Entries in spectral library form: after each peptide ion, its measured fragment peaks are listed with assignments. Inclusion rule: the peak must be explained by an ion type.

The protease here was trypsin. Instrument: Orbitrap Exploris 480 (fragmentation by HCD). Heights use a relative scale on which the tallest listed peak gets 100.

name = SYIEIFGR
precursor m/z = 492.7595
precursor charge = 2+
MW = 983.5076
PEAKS
223.1091/100.0 a2
621.3395/60.4 y5
734.4250/57.7 y6
251.1041/25.1 b2
136.0767/16.4 Y immonium
243.1355/13.9 int(IE)
379.2113/13.5 y3
215.1402/8.8 int(IE-CO)
362.1836/8.2 y3-NH3
175.1203/7.9 y1
603.3277/7.4 y5-H2O
232.1418/7.0 y2
120.0820/6.9 F immonium
215.1157/5.1 y2-NH3
158.0939/3.0 y1-NH3
356.2209/2.1 int(IEI)
475.2683/1.9 y4-NH3
364.1898/1.7 b3
205.0986/1.5 int(FG)
$$$$
Estimated confidence: very high

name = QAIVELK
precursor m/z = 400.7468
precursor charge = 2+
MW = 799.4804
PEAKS
260.1984/100.0 y2
488.3108/85.7 y4
147.1138/85.6 y1
391.7442/74.8 parent-H2O(2+)
523.2905/74.5 b5-H2O
371.2308/59.1 y3-H2O
129.1031/56.7 y1-H2O
601.3958/47.2 y5
389.2407/44.8 y3
182.0936/42.9 b2-H2O
130.0872/36.5 y1-NH3
295.1785/29.3 b3-H2O
394.2461/24.2 b4-H2O
172.1089/23.4 a2
229.1196/22.9 int(VE)
342.2049/18.8 int(IVE)
213.1616/17.2 int(IV)
183.0781/16.4 b2-NH3
672.4345/16.1 y6
200.1047/16.1 b2
296.1632/15.2 b3-NH3
242.1888/11.6 y2-H2O
185.1660/8.9 int(IV-CO)
201.1248/8.9 int(VE-CO)
313.1889/7.8 b3
636.3792/7.2 b6-H2O
$$$$
Estimated confidence: very high

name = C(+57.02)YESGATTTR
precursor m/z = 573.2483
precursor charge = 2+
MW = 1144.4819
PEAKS
296.1082/100.0 a2
822.4007/83.9 y8
693.3573/66.7 y7
606.3246/27.7 y6
133.0440/22.9 a1
324.1031/19.8 b2
804.3886/16.6 y8-H2O
985.4645/14.3 y9
453.1466/12.1 b3
136.0767/11.7 Y immonium
478.2646/7.2 y4
175.1201/6.6 y1
549.3032/5.8 y5
377.2169/4.6 y3
564.2442/4.1 parent-H2O(2+)
675.3457/2.9 y7-H2O
293.1153/2.9 int(YE)
360.1902/2.8 y3-NH3
265.1199/2.7 int(YE-CO)
435.1344/2.4 b3-H2O
276.1678/2.2 y2
306.0914/1.8 b2-H2O
259.1413/1.6 y2-NH3
676.3320/1.6 y7-NH3
589.3015/1.2 y6-NH3
461.2389/1.2 y4-NH3
425.1516/1.2 a3
588.3153/1.1 y6-H2O
$$$$
Estimated confidence: very high

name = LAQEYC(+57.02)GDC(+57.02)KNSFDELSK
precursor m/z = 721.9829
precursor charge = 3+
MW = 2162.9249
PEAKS
157.1346/100.0 a2
234.1463/62.4 y2
862.3649/56.6 y14(2+) 13C
185.1299/56.5 b2
136.0769/53.1 Y immonium
780.3346/50.2 y13(2+)
129.1032/48.6 y1-H2O
861.8647/43.8 y14(2+)
981.9081/43.1 y16-NH3(2+)
939.4481/40.3 y8
926.3824/39.5 y15(2+)
200.1042/37.9 int(AQ)
825.4030/33.4 y7
700.3170/33.4 y12(2+)
133.0441/29.4 C(cam) immonium
476.2744/28.2 y4
258.1105/27.7 int(QE)
147.1138/27.5 y1
347.2299/27.2 y3
333.0882/26.7 int(C(+57.02)GD)
1025.9344/21.6 y17(2+)
738.3721/20.7 y6
591.3035/19.8 y5
1227.5754/18.9 y10
990.9186/18.7 y16(2+) 13C
1400.6270/18.6 y12 13C
1399.6277/18.5 y12
614.2930/18.2 y10(2+)
130.0874/15.5 y1-NH3
771.8253/14.7 y13-NH3(2+)
230.1151/14.3 int(QE-CO)
990.4187/13.9 y16(2+)
1560.6628/13.9 y13 13C
329.1483/13.5 int(AQE)
917.3811/12.6 y15-H2O(2+)
1559.6627/12.5 y13
289.1352/12.0 int(C(+57.02)K)
981.4116/11.6 y16-H2O(2+)
313.1898/11.6 b3
458.2648/11.3 y4-H2O
421.1754/11.3 int(QEY)
442.2331/10.2 b4
1068.5459/9.9 y9 13C
245.0792/9.7 int(DE)
240.1002/9.7 int(QE-H2O)
324.1039/9.4 int(YC(+57.02))
853.3543/8.6 y14-NH3(2+)
216.1358/8.5 y2-H2O
1067.5364/8.4 y9
$$$$
Estimated confidence: very high